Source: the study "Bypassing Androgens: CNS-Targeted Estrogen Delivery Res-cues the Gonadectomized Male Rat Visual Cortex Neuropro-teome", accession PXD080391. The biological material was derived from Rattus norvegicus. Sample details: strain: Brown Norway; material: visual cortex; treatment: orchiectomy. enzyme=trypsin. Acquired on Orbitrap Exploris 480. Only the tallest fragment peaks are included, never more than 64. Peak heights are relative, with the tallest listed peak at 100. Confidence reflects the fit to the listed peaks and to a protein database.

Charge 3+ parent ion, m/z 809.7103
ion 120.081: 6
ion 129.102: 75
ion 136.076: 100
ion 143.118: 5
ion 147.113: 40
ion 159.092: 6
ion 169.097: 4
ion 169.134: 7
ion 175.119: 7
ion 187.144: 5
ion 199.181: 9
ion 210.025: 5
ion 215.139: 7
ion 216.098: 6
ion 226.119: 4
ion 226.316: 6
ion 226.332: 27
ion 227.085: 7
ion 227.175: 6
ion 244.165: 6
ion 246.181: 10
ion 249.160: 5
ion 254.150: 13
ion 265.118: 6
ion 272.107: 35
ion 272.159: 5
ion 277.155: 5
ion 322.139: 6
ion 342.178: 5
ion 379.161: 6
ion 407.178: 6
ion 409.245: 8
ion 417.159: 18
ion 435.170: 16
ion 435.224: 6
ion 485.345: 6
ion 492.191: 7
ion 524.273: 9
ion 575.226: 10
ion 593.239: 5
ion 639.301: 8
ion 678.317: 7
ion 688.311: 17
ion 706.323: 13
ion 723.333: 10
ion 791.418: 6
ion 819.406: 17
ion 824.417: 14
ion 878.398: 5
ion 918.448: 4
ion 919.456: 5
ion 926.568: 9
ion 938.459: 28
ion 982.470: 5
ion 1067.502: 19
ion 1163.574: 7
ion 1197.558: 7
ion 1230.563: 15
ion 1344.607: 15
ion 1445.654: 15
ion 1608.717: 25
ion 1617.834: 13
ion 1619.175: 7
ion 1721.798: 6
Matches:
1. C(+39.99)KYGTLIYTNYENGKDDYVK, probability 75%
Fragment annotation:
y1: 147.11
y2: 246.18
y3: 409.25
y4: 524.27
y5: 639.30
y7: 824.42
y8: 938.46
y9: 1067.50
y10: 1230.56
y11: 1344.61
y12: 1445.65
y12++: 723.33
y13: 1608.72
y14: 1721.80
b2: 272.11
b3: 435.17
b4: 492.19
b5: 593.24
b6: 706.32
b7: 819.41
b8: 982.47
b10: 1197.56
y1-H2O: 129.10
b3-H2O: 417.16
b5-H2O: 575.23
b6-H2O: 688.31
a3: 407.18
a7: 791.42
internal TL-CO: 187.14
internal LI-CO: 199.18
internal TL: 215.14
internal TN: 216.10
internal LI: 227.18
internal IY-CO: 249.16
internal GTL-H2O: 254.15
internal YT: 265.12
internal GTL: 272.16
internal IY: 277.16
internal YGT: 322.14
internal YTN: 379.16
internal YGTL: 435.22
immonium Y: 136.08